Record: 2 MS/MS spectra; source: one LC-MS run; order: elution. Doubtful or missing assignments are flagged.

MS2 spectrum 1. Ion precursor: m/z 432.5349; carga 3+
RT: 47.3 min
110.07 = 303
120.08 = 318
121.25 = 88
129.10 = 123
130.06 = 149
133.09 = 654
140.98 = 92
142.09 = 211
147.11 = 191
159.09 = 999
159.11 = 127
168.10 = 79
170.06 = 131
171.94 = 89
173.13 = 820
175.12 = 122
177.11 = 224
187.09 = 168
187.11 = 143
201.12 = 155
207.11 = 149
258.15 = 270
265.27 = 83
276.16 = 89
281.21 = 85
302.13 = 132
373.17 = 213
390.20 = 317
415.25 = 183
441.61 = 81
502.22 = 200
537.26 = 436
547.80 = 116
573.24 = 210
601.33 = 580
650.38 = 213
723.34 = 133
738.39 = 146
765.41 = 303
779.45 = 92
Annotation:
120.08,F immonium
129.10,y1-18
147.11,y1
159.09,W immonium
159.11,a1
187.09,b3^2
258.15,y2-18
276.16,y2
302.13,b2
373.17,b3
390.20,y3
502.22,b4
537.26,y4
573.24,b5
723.34,y5
Peptide matches: {"K[Carboxymethyl]DAEAWFNEK": "75%"}

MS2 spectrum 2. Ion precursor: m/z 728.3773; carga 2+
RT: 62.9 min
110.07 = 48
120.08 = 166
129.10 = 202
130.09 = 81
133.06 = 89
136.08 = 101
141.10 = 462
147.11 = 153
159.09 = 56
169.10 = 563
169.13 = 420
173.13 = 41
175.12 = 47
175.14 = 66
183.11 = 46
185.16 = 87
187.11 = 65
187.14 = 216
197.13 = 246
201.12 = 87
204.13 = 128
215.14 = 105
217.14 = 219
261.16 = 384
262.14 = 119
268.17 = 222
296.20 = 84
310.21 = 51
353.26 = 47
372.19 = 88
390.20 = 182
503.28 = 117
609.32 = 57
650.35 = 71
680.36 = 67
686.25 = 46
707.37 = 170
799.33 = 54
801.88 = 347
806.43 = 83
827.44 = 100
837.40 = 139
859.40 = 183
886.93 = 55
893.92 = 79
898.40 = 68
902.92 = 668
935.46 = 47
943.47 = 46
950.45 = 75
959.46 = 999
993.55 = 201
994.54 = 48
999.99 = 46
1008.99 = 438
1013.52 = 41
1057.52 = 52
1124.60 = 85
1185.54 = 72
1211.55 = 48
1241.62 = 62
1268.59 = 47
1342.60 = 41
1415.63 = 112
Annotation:
120.08,F immonium
129.10,y1-18
130.09,y1-17
147.11,y1
187.14,a2
197.13,b2-18
215.14,b2
262.14,y2
609.32,y5
680.36,y6
827.44,y7
1241.62,y10
Peptide matches: {"TLNNK[Carboxymethyl]FASFIDK": "40%"}

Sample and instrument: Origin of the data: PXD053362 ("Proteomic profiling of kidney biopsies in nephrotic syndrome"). Biological source: Homo sapiens. Kidney biopsies from children and adults with idiopathic nephrotic syndrome, classified as minimal change disease or focal segmental glomerulosclerosis across three age groups, were laser-microdissected into glomeruli and tubulointerstitium and analysed by label-free proteomics. The aim was to find proteomic patterns related to histological pattern and age. The sample: material: laser-microdissected kidney biopsy tissue (FFPE); clinical group: idiopathic nephrotic syndrome. Proteins were proteolysed with trypsin. Instrument: Orbitrap Exploris 480 (fragmentation by HCD).